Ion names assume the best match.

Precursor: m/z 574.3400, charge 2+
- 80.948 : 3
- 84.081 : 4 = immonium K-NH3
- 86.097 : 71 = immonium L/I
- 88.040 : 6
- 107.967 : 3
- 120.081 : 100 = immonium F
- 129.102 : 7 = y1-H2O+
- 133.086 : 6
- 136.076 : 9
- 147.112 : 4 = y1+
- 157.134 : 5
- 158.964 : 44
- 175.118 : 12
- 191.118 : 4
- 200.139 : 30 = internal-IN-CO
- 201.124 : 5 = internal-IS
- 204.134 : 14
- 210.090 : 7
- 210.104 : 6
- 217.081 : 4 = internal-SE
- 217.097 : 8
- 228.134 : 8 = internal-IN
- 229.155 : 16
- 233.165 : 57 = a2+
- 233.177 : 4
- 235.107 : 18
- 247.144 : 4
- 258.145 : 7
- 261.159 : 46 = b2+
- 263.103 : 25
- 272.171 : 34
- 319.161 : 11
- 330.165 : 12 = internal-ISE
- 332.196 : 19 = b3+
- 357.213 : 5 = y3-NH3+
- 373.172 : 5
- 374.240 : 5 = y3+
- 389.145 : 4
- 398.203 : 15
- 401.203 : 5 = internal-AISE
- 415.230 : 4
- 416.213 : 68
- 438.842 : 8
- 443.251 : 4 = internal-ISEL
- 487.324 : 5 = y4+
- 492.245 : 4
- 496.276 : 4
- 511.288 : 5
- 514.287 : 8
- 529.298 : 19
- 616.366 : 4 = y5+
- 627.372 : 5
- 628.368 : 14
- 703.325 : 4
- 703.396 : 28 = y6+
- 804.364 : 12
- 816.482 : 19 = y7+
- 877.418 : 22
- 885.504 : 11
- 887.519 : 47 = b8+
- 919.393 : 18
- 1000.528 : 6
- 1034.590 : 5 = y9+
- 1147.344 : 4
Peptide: LFAISELINK (99%)
PTMs: none; Chemical formula: C54H90N12O15; Monoisotopic mass: 1146.6649 Da; Error: +0.5 ppm; Cleavages seen: 9 of 9; Species: Candidatus Nitrosocaldus; Measured neutral mass: 1146.665 Da; Stretches of unproven order: none

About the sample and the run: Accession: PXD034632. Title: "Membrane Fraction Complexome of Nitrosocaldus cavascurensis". The sample analysed here came from Candidatus Nitrosocaldus cavascurensis. The sample: material: cell membrane fraction; medium: freshwater medium with 1 mM ammonium chloride and 1 mM pyruvate; setting: bioreactor batch culture at 68 °C, pH 7.0; extract: n-dodecyl-beta-D-maltoside solubilized membrane proteins, blue-native PAGE gel bands. The enzyme used for digestion was trypsin. The mass spectrometer used for acquisition was Q Exactive HF. Multiply charged fragments may be listed at their singly charged m/z, since the data were charge-deconvoluted.